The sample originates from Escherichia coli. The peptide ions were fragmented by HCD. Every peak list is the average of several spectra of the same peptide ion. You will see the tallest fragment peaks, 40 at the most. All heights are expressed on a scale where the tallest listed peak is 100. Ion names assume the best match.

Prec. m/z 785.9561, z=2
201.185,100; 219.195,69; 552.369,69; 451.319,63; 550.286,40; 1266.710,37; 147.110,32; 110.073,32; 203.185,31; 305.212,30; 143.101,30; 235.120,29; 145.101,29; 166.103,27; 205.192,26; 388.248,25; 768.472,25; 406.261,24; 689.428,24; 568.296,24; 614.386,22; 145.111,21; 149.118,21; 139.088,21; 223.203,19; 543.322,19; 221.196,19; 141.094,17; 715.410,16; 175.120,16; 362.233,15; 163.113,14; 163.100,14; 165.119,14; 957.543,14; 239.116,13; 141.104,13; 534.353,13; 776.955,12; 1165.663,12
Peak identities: 110.073 is immonium H; 305.212 is intact tag; 406.261 is b1; 451.319 is y1; 543.322 is b2; 614.386 is y2; 715.410 is b4; 776.955 is prec-H2O++; 957.543 is b6; 1165.663 is y7
Leading candidate: (itraq8)-THTALEYK(itraq8) (secure, 99%)
Modifications: an iTRAQ 8-plex tag on the N-terminus and an iTRAQ 8-plex tag on K8
Formula: C57[13C]14H115N17[15N]2O20
Theoretical neutral mass: 1569.8976 Da
Share of listed intensity explained: 22%
Order taken from the database: T3-A4, L5-E6